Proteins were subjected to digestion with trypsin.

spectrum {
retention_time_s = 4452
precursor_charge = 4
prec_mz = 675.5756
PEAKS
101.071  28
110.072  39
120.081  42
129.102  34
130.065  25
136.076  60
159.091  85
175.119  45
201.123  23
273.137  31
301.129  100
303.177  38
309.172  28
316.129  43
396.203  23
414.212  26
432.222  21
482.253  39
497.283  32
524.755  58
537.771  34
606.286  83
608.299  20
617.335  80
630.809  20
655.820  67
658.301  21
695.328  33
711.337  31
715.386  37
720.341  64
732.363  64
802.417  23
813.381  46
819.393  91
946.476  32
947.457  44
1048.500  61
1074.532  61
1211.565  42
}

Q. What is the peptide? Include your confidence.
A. KRPDFASSGQWEVYTQSN(deam)GKEQR
How sure: secure

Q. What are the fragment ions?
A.
ion	m/z
y7	819.39
W immonium	159.09
y10^2	606.29
y5	617.34
y11^2	655.82
y12^2	720.34
y6	732.36
y9	1048.50
b10	1074.53
Y immonium	136.08
y9^2	524.76
y13^2	813.38
y1	175.12
y8	947.46
internal-WE	316.13
y10	1211.57
F immonium	120.08
y2	303.18
b6	715.39
b10^2	537.77
b12^2	695.33
b4	497.28
b9	946.48
y12-18^2	711.34
Q immonium	101.07
y5^2	309.17
y3-18	414.21
b7	802.42
y3	432.22
b11^2	630.81